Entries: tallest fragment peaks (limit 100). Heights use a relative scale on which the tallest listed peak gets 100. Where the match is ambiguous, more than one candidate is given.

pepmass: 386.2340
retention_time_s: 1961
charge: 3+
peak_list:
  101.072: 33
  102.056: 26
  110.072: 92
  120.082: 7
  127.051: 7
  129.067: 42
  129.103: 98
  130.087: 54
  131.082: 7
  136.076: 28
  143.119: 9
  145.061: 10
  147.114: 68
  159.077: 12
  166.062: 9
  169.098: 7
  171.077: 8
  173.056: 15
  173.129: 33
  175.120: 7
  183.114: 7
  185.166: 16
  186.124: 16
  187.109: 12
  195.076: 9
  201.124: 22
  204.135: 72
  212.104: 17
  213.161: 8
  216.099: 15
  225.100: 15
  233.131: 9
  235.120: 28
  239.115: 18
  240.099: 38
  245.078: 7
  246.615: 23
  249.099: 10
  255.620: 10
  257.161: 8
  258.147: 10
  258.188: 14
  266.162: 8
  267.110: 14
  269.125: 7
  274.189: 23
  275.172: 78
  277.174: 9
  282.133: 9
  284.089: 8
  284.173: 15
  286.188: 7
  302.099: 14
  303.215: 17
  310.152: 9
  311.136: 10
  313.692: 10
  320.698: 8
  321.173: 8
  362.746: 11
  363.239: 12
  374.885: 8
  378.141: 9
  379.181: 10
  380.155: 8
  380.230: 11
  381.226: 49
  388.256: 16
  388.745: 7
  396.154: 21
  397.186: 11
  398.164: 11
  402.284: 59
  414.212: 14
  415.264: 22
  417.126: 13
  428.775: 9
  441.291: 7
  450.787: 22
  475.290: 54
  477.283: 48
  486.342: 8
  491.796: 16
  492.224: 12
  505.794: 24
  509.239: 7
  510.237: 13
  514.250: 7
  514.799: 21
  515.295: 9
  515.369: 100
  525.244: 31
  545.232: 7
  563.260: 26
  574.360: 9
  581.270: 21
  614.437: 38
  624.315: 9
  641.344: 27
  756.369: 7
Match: QQASQVLVRK - 99%
Modifications: none
Theoretical neutral mass: 1155.6724 Da
Intensity explained: 35%
Bond coverage: 7 of 9
Neutral mass: 1155.680 Da
What each peak is: 515.37: y(4), 129.10: y(1)-H2O, 147.11: y(1), 402.28: y(3), 130.09: y(1)-NH3, 614.44: y(5), 240.10: b(2)-NH3, 101.07: a(1), 525.24: b(5)-H2O, 505.79: b(9)²⁺, 450.79: y(8)²⁺, 415.26: y(7)²⁺, 239.12: b(2)-H2O, 303.22: y(2), 258.19: y(4)²⁺, 363.24: y(6)-NH3²⁺, 397.19: b(4)-H2O, 380.23: precursor-H2O³⁺, 311.14: b(3)-NH3, 310.15: b(3)-H2O, 624.32: b(6)-H2O, 286.19: y(2)-NH3

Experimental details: Species: Homo sapiens. Experimental condition: method: Q Exactive, LC-MS/MS. Cleaved with trypsin. For these spectra the fragmentation method was HCD.